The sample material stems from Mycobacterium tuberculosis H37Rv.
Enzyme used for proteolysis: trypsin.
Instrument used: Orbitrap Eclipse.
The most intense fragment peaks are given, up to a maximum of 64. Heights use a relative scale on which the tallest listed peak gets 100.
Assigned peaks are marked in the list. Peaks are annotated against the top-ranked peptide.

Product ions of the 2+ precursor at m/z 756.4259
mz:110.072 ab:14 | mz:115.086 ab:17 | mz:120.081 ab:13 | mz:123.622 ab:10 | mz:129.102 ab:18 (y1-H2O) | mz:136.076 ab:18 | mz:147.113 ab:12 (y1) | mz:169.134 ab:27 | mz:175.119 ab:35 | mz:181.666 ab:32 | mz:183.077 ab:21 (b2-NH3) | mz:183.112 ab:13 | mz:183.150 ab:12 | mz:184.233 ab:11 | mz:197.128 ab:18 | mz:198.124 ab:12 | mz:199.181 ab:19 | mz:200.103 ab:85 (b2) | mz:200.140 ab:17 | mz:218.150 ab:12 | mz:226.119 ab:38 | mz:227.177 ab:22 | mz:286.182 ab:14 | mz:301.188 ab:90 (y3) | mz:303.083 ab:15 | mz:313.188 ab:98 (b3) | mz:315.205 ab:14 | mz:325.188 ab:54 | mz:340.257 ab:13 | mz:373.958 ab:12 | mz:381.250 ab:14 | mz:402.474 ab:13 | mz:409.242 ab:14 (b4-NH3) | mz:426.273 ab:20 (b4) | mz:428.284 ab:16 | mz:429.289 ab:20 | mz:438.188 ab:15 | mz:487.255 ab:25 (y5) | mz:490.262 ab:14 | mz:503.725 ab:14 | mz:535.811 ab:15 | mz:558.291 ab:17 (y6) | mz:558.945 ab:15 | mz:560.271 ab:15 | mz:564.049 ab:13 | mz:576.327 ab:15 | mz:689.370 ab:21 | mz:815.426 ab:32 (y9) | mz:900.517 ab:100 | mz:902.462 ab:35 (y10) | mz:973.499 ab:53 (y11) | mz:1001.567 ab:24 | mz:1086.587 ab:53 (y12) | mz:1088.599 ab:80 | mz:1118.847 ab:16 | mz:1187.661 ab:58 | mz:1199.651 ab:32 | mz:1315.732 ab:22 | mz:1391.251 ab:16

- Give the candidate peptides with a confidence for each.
  AQLLIASGSLAADPGK, 99%

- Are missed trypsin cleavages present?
  No.